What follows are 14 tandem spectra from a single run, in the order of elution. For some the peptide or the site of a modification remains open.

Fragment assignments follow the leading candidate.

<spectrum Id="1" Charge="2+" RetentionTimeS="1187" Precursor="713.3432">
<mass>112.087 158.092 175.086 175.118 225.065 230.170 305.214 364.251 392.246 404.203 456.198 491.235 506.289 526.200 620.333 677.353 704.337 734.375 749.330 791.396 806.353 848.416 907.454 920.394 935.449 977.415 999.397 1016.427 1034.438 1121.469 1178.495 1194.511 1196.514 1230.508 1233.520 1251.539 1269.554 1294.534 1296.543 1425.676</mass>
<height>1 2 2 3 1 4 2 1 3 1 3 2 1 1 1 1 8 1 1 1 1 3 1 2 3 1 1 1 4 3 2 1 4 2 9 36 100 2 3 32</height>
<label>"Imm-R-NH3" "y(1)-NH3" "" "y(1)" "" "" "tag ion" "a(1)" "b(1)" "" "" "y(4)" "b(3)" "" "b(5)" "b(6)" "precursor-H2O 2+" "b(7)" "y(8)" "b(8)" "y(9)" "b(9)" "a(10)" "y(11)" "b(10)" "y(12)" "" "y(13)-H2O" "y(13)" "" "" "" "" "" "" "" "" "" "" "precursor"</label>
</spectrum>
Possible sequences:
1. (+304.21)-SGGGGGGGGSW(+15.99)GGR: fair
Precursor neutral mass: 1424.672 Da

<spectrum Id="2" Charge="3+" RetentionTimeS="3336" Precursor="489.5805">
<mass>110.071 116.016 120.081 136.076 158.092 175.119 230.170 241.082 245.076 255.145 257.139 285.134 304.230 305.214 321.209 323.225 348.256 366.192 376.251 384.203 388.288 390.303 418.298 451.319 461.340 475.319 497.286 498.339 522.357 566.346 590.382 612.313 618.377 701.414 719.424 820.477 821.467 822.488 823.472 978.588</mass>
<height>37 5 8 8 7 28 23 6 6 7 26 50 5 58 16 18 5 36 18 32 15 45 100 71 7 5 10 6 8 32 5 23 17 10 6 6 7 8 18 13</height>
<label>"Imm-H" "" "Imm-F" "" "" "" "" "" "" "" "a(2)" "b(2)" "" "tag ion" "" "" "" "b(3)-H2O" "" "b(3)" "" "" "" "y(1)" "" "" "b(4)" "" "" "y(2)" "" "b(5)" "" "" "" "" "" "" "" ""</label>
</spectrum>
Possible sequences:
1. HFVLDEC(+57.02)DK(+304.21): firm
Formula: C58[13C]7H100N14[15N]2O20S
Theoretical neutral mass: 1465.7196 Da
Error: +0.0 ppm
Precursor neutral mass: 1465.720 Da

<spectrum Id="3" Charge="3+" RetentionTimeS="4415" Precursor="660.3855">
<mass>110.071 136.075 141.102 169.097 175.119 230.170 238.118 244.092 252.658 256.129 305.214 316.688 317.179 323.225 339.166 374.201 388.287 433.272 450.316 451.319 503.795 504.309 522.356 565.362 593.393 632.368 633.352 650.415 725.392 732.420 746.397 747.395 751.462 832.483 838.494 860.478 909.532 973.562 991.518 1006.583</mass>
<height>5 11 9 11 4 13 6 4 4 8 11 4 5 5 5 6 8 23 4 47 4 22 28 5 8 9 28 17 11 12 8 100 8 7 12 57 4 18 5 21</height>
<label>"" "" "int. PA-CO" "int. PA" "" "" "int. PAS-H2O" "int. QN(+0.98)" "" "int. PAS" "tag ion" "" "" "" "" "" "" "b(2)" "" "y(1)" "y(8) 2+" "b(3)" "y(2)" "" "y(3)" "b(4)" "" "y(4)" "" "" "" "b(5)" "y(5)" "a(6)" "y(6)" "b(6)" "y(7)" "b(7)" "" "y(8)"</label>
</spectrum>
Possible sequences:
1. (+304.21)-GAAQN(+0.98)IIPASTGAAK(+304.21): good
2. (+304.21)-GAAQ(+0.98)NIIPASTGAAK(+304.21): speculative
Localization is not certain.
Formula: C74[13C]14H149N19[15N]4O27
Theoretical neutral mass: 1978.1344 Da
Error: +0.1 ppm
Precursor neutral mass: 1978.135 Da

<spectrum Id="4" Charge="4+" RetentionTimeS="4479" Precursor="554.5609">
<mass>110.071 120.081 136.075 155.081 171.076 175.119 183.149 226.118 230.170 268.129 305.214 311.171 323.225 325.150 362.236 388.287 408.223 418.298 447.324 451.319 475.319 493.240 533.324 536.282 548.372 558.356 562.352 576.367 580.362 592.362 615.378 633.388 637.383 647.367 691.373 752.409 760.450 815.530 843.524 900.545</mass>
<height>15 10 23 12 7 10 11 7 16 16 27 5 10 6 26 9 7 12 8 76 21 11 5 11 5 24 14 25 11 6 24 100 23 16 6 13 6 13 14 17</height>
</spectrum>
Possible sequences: unknown
Precursor neutral mass: 2214.214 Da

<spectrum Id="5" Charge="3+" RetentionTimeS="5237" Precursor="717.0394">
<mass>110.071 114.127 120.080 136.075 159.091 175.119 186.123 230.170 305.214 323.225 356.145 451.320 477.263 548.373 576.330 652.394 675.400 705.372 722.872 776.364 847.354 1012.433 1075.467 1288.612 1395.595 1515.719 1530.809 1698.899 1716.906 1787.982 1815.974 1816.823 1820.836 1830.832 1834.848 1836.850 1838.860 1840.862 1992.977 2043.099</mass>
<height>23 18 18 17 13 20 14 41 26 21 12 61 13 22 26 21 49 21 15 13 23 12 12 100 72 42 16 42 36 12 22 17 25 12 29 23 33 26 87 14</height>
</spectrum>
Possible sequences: unknown
Precursor neutral mass: 2148.096 Da

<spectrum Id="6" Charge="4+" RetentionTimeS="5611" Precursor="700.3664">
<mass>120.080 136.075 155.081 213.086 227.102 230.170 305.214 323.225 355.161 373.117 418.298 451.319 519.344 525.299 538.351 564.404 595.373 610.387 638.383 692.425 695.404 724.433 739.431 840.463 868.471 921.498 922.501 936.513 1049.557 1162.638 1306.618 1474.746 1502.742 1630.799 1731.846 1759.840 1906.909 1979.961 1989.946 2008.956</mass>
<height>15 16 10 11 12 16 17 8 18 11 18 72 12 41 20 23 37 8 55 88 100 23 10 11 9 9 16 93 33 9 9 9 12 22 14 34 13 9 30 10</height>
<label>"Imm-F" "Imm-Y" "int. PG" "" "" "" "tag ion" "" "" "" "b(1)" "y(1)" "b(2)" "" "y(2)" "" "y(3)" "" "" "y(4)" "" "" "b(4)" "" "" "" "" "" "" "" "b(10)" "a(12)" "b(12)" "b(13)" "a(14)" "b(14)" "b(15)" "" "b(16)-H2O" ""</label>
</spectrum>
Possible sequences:
1. (+304.21)-ITYGETGGNSPVQEFTVPGSK(+304.21) plus a sodium ion in place of a proton (+21.982 Da), site not determined: good
Precursor neutral mass: 2797.436 Da

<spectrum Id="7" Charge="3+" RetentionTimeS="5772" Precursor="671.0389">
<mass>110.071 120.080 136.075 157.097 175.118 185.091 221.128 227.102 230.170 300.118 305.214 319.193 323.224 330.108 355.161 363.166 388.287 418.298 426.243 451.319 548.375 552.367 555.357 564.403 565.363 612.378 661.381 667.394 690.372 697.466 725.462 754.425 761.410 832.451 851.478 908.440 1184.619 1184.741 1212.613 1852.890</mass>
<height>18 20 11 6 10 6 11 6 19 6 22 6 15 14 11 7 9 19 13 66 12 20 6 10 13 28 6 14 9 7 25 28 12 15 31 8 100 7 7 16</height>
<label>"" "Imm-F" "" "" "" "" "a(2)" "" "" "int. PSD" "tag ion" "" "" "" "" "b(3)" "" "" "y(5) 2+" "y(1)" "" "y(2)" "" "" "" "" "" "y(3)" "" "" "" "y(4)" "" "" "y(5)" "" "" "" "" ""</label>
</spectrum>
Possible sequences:
1. TFNVNTGSLLLPSDTK(+304.21): good
Formula: C83[13C]7H148N20[15N]2O29
Theoretical neutral mass: 2010.0958 Da
Error: -0.5 ppm
Precursor neutral mass: 2010.095 Da

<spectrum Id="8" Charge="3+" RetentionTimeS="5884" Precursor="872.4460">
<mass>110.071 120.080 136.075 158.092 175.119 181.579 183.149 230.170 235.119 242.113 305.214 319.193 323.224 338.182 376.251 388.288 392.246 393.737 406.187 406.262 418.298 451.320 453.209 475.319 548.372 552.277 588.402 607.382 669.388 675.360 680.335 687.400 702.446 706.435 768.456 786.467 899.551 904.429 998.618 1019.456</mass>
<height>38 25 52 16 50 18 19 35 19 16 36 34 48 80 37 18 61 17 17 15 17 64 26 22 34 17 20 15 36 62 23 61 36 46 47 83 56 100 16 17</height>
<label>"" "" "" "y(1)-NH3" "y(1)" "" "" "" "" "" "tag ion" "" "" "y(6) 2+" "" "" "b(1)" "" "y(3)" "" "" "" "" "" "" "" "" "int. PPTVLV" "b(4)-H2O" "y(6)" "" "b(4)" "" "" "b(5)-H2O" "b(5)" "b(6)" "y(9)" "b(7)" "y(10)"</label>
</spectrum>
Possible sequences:
1. (+304.21)-SPPTVLVIC(+57.02)GPGNN(+0.98)GGDGLVC(+57.02)AR: good
Formula: C104[13C]7H184N30[15N]2O36S2
Theoretical neutral mass: 2614.3168 Da
Error: -0.2 ppm
Precursor neutral mass: 2614.316 Da

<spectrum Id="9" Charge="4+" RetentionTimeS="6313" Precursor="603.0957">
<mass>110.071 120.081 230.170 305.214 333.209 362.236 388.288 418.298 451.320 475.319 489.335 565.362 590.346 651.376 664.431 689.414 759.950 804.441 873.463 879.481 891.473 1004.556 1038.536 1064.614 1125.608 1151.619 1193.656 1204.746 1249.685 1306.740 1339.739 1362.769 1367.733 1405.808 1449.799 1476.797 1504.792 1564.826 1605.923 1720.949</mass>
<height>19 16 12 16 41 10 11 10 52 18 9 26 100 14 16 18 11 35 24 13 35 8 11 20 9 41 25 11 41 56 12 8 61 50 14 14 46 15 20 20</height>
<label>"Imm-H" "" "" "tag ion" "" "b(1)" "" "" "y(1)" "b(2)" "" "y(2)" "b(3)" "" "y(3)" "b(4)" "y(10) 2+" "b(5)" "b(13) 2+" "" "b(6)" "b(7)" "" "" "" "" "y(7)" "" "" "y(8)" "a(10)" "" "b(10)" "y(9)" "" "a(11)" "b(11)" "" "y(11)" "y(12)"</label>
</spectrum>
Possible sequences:
1. (+304.21)-GLDVDSLVIEHIQVNK(+304.21) plus a sodium ion in place of a proton (+21.982 Da), site not determined: good
Precursor neutral mass: 2408.354 Da

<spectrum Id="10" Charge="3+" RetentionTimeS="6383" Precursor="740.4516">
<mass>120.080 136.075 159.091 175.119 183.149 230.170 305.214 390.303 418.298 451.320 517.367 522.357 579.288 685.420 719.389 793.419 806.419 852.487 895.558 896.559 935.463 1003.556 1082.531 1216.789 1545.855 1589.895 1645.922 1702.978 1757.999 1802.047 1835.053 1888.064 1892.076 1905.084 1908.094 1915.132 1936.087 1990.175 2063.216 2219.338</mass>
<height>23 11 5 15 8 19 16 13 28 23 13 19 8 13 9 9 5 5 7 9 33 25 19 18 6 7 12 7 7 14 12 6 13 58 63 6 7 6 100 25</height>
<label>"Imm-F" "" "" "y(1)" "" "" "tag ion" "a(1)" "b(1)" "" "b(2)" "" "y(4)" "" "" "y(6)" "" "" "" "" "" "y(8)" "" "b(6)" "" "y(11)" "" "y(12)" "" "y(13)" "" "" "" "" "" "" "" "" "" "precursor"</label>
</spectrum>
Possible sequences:
1. (+304.21)-LVIN(-17.03)GK(+304.21)PITIFQER: fair
Precursor neutral mass: 2218.333 Da

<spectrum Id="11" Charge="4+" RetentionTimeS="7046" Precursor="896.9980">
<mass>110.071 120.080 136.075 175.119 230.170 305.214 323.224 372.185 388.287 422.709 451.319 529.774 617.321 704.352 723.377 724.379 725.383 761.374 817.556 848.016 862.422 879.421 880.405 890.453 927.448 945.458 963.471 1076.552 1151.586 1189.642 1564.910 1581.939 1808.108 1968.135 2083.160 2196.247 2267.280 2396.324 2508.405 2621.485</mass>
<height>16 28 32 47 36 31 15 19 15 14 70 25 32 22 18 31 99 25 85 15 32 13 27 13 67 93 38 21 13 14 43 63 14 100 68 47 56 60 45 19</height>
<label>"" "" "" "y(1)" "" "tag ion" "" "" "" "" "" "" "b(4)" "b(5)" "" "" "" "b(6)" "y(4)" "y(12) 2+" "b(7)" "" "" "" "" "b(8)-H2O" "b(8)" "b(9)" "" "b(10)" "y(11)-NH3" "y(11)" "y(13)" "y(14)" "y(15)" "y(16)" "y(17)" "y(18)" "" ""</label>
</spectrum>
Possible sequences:
1. (+304.21)-D(-18.01)GSASGTTLLEALDC(+57.02)ILPPTRPTDK(+304.21)PLR: tentative
2. (+304.21)-DGS(-18.01)ASGTTLLEALDC(+57.02)ILPPTRPTDK(+304.21)PLR: speculative
3. (+304.21)-DGSAS(-18.01)GTTLLEALDC(+57.02)ILPPTRPTDK(+304.21)PLR: speculative
Localization is not certain.
Precursor neutral mass: 3583.963 Da

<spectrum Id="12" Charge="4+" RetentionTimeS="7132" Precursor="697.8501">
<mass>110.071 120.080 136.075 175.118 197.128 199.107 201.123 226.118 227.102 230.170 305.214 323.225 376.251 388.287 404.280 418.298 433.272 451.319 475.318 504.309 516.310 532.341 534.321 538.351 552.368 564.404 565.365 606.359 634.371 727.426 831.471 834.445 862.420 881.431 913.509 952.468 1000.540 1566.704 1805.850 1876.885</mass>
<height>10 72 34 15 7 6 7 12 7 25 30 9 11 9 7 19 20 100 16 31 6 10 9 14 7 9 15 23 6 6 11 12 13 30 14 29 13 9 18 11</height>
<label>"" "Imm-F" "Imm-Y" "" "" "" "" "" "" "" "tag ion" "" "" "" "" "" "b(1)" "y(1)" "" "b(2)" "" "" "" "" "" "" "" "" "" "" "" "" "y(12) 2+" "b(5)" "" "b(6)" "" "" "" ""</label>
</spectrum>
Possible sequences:
1. (+304.21)-QAFDDAIAELDTLNEDSYK(+304.21) plus a sodium ion in place of a proton (+21.982 Da), site not determined: tentative
Precursor neutral mass: 2787.371 Da

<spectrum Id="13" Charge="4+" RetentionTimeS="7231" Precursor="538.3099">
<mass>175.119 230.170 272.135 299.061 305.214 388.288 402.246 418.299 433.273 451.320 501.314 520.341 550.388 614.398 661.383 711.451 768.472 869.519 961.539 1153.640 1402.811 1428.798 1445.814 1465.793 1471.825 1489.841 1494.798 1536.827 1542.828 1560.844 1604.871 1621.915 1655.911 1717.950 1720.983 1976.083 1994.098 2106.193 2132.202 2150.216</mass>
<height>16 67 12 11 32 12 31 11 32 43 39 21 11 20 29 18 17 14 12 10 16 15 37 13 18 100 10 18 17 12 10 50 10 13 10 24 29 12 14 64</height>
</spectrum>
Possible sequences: unassigned
Precursor neutral mass: 2149.210 Da

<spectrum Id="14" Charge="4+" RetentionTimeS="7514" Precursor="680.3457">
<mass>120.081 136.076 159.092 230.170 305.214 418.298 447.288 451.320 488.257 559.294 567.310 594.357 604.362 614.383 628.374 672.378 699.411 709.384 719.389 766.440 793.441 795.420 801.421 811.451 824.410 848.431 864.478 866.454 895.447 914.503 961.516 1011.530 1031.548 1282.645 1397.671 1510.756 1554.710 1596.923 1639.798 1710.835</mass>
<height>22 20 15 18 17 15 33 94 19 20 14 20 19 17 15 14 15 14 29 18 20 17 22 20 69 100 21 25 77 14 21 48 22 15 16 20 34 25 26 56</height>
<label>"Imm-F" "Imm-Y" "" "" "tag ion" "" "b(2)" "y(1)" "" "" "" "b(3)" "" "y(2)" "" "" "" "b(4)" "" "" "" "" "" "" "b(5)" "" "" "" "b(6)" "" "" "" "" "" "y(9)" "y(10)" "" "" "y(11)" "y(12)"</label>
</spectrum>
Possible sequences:
1. (+304.21)-AAFDDAIAELDTLSEESYK(+304.21), carrying a sodium ion in place of a proton (+21.982 Da) at an undetermined site: good
Precursor neutral mass: 2717.354 Da

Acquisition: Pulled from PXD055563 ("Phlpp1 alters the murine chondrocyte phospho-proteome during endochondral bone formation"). The biological material was derived from Mus musculus. Sample details: material: chondrocytes; extract: total protein (unenriched); fraction: 05. Digestion enzyme: trypsin. Acquired on Orbitrap Fusion Lumos.